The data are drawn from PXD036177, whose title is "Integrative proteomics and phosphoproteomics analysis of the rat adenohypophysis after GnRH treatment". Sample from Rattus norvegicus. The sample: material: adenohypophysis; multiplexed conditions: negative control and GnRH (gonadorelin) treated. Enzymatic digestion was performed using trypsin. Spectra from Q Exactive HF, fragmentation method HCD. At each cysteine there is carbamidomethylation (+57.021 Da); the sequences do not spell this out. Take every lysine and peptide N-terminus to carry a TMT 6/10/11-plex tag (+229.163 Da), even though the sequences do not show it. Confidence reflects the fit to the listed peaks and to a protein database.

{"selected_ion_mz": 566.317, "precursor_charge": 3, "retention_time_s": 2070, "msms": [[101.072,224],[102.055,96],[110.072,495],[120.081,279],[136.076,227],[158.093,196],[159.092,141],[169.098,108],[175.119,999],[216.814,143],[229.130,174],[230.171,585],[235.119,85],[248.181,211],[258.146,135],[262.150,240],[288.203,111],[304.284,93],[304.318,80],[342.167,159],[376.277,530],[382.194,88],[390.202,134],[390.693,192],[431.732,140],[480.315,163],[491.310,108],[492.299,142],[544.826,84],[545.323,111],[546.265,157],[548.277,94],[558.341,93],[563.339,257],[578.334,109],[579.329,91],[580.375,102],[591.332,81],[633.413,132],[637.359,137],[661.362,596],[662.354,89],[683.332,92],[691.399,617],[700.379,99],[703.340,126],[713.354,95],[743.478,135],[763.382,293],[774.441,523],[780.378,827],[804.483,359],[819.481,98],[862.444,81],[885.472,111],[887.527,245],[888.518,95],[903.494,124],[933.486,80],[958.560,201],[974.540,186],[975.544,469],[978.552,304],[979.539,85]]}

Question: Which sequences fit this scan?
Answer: YVAQLLPHNEAGR
Posterior probability: 99%

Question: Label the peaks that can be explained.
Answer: 175.119 [y1 +R], 546.265 [y5], 342.167 [y6++ +H], 780.378 [y7 +P], 390.693 [y7++], 492.299 [b2 +YV], 563.339 [b3 +A], 691.399 [b4 +Q], 804.483 [b5 +L], 158.093 [y1-NH3], 101.072 [immonium Q], 102.055 [immonium E], 110.072 [immonium H], 136.076 [immonium Y], 230.171 [tag ion]

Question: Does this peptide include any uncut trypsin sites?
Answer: No, none.